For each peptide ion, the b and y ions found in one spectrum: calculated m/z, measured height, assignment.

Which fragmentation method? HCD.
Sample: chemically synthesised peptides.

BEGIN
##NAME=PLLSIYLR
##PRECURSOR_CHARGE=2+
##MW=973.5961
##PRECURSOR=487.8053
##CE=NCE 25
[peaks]
175.119; 3 [y1+]
211.144; 57 [b2+]
288.203; 1 [y2+]
324.228; 15 [b3+]
411.260; 4 [b4+]
451.266; 9 [y3+]
564.350; 9 [y4+]
651.382; 50 [y5+]
764.466; 100 [y6+]
877.551; 26 [y7+]
END

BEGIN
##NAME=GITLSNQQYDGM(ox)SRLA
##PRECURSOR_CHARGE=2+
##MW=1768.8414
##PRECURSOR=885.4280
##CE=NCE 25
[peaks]
171.113; 17 [b2+]
203.139; 4 [y2+]
272.160; 100 [b3+]
359.240; 18 [y3+]
385.245; 21 [b4+]
446.272; 46 [y4+]
472.277; 24 [b5+]
586.320; 17 [b6+]
592.772; 5 [y10++]
593.308; 12 [y5+]
649.793; 8 [y11++]
650.329; 66 [y6+]
693.309; 22 [y12++]
714.378; 21 [b7+]
749.851; 37 [y13++]
765.356; 82 [y7+]
784.362; 21 [b14++]
800.375; 59 [y14++]
840.904; 19 [b15++]
842.437; 17 [b8+]
928.419; 93 [y8+]
1005.500; 11 [b9+]
1056.478; 69 [y9+]
1120.527; 12 [b10+]
1177.548; 1 [b11+]
1184.536; 36 [y10+]
1298.579; 41 [y11+]
1324.584; 3 [b12+]
1385.611; 68 [y12+]
1411.616; 1 [b13+]
1498.695; 10 [y13+]
1599.743; 5 [y14+]
END

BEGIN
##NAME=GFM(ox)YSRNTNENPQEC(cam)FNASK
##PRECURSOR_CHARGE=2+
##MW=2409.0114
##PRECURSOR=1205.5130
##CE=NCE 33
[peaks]
147.113; 5 [y1+]
205.097; 3 [b2+]
234.145; 31 [y2+]
305.182; 33 [y3+]
352.133; 5 [b3+]
419.225; 43 [y4+]
515.196; 6 [b4+]
566.293; 34 [y5+]
726.324; 51 [y6+]
758.329; 4 [b6+]
842.855; 10 [b14++]
855.367; 28 [y7+]
872.372; 5 [b7+]
948.419; 4 [y16++]
973.420; 6 [b8+]
983.425; 5 [y8+]
1080.478; 100 [y9+]
1087.463; 15 [b9+]
1088.944; 5 [b18++]
1194.521; 19 [y10+]
1216.505; 29 [b10+]
1330.548; 69 [b11+]
END

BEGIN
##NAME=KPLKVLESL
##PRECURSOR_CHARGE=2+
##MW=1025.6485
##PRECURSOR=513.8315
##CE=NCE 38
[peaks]
132.102; 94 [y1+]
219.134; 100 [y2+]
226.155; 22 [b2+]
339.239; 87 [b3+]
340.247; 14 [b6++]
449.784; 12 [y8++]
467.334; 14 [b4+]
566.402; 12 [b5+]
679.487; 12 [b6+]
688.424; 17 [y6+]
801.508; 20 [y7+]
808.529; 22 [b7+]
895.561; 11 [b8+]
898.561; 42 [y8+]
END

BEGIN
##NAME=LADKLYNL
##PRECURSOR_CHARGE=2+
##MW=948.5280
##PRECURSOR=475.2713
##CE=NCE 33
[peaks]
132.102; 80 [y1+]
185.128; 59 [b2+]
246.145; 30 [y2+]
300.155; 12 [b3+]
409.208; 17 [y3+]
428.250; 91 [b4+]
522.292; 6 [y4+]
541.334; 55 [b5+]
650.387; 16 [y5+]
704.398; 40 [b6+]
765.414; 72 [y6+]
818.441; 29 [b7+]
836.451; 100 [y7+]
END

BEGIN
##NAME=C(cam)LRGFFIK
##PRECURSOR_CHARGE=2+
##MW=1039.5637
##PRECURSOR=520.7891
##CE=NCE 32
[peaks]
147.113; 46 [y1+]
260.197; 16 [y2+]
274.122; 1 [b2+]
317.660; 3 [b5++]
391.194; 6 [b6++]
407.265; 2 [y3+]
430.223; 4 [b3+]
611.355; 2 [y5+]
634.313; 22 [b5+]
781.381; 100 [b6+]
894.465; 49 [b7+]
END

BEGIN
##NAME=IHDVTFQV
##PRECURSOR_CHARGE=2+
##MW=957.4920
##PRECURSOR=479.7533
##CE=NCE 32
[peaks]
118.086; 68 [y1+]
246.145; 9 [y2+]
251.150; 62 [b2+]
283.650; 4 [b5++]
357.184; 3 [b6++]
366.177; 72 [b3+]
393.213; 3 [y3+]
465.246; 55 [b4+]
566.293; 100 [b5+]
713.362; 41 [b6+]
841.420; 15 [b7+]
END

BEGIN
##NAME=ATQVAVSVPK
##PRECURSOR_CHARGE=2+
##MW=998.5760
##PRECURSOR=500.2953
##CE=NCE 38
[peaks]
147.113; 10 [y1+]
173.092; 10 [b2+]
244.166; 100 [y2+]
301.151; 6 [b3+]
343.234; 6 [y3+]
400.219; 2 [b4+]
430.266; 15 [y4+]
529.334; 8 [y5+]
600.372; 24 [y6+]
699.440; 14 [y7+]
827.499; 4 [y8+]
END